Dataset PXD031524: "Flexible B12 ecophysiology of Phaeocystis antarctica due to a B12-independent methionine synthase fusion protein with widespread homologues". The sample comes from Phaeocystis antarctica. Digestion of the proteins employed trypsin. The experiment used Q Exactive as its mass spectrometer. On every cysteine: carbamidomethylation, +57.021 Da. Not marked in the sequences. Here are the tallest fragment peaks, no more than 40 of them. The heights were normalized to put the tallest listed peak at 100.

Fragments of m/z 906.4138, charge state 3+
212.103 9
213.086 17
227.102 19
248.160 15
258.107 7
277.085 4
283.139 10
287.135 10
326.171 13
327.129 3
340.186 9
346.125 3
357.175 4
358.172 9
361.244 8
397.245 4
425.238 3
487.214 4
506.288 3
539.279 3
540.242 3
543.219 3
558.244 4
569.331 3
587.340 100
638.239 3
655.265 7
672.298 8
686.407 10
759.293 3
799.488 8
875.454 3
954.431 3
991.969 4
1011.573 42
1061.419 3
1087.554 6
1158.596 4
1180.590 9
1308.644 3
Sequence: TANAEANPNAMETDEM(ox)PDLVPEITK
Probability correct: 0.80
Next best: TANAEANPNAM(ox)ETDEMPDLVPEITK - 0.15
Localization is not certain.
Observed mass: 2716.220 Da
Fragment assignments (top candidate): 248.16 is y2, 361.24 is y3, 587.34 is y5, 686.41 is y6, 799.49 is y7, 1011.57 is y9, 506.29 is y9++, 1158.60 is y10, 287.14 is b3, 358.17 is b4, 487.21 is b5, 558.24 is b6, 672.30 is b7, 954.43 is b10, 569.33 is y5-H2O, 540.24 is b6-H2O, 655.27 is b7-NH3, 212.10 is int. NP, 213.09 is int. PD, 227.10 is int. PE, 277.09 is int. EM(ox), 283.14 is int. ANP, 326.17 is int. PDL, 340.19 is int. PEI, 346.13 is int. ETD, 425.24 is int. PDLV, 543.22 is int. PNAME